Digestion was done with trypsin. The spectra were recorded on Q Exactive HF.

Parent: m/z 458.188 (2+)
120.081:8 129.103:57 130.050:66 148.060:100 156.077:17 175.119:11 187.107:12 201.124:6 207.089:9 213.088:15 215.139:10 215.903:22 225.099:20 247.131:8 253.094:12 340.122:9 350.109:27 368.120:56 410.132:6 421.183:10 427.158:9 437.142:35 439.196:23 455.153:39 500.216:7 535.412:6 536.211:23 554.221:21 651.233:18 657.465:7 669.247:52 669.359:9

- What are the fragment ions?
  - y1-H2O, 130.05
- y1, 148.06
- int(SV), 187.11
- int(HS-H2O), 207.09
- int(HS), 225.10
- y2, 247.13
- int(DH), 253.09
- a3, 340.12
- b3-H2O, 350.11
- b3, 368.12
- a4, 427.16
- b4-H2O, 437.14
- int(DHSV), 439.20
- b4, 455.15
- b5-H2O, 536.21
- b5, 554.22
- b6-H2O, 651.23
- b6, 669.25

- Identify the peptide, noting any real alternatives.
  DDHSVDVE
Match probability: 99%